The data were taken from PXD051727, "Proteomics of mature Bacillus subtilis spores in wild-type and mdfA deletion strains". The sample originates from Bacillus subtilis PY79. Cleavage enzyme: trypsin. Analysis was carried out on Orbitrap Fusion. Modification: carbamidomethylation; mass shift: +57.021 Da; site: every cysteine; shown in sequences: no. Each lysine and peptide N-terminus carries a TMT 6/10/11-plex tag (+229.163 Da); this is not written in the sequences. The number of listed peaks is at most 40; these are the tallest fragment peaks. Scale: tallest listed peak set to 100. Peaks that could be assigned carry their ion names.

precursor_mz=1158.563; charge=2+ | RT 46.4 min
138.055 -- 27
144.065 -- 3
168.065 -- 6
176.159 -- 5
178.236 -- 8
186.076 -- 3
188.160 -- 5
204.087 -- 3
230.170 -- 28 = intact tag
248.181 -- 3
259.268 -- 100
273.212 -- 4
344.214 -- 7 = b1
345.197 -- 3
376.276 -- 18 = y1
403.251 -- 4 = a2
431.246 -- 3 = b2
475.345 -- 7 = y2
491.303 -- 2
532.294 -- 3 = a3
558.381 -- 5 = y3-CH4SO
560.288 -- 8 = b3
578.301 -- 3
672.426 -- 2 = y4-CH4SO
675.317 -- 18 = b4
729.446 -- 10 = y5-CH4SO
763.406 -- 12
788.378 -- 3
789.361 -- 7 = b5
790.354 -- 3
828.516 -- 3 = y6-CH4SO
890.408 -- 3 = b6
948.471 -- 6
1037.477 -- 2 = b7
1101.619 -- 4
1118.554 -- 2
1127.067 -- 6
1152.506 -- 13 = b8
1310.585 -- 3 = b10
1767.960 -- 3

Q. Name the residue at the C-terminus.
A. Lysine, symbol K.

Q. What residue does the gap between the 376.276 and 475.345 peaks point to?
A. A difference of 99.069 is observed; it matches valine (V), residue mass 99.068.

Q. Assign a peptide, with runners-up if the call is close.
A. {"NSEN[+0.9840]NTFDASNVGNM[+15.9949]VK": "98%"}